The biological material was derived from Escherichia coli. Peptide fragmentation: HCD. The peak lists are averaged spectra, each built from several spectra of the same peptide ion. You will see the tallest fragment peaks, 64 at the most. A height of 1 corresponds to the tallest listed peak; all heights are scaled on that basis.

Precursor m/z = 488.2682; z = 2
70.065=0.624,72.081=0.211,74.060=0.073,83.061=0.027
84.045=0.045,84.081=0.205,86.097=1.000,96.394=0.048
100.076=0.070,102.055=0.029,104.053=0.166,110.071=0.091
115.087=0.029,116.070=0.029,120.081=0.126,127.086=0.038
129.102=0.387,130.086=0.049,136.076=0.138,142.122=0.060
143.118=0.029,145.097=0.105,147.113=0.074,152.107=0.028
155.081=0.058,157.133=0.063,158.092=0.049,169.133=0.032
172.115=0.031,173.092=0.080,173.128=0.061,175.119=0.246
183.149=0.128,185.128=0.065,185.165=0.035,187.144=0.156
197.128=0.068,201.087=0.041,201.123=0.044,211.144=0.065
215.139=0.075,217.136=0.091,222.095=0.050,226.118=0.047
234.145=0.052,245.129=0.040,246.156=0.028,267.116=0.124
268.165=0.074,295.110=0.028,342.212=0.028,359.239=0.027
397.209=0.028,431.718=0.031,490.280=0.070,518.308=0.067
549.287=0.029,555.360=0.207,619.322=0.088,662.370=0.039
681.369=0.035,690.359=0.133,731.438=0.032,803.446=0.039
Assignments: {"y1": 175.119, "y2": 246.156, "y3": 359.239, "y4": 490.280, "y5": 619.322, "y6": 690.359, "y7": 803.446, "b2": 173.092, "y1-NH3": 158.092, "y3-NH3": 342.212, "b2-H2O": 155.081, "b3-H2O": 268.165, "a2": 145.097, "imm(T)": 74.060, "imm(E-H2O)": 84.045, "imm(L/I)": 86.097, "imm(E)": 102.055, "imm(M)": 104.053}
Likeliest peptide: ATLAEMLAR
Match confidence: confident
Mods: none | Chemical formula: C41H74N12O13S | Theoretical neutral mass: 974.5219 Da | Intensity explained: 37% | Order taken from the database: A1-T2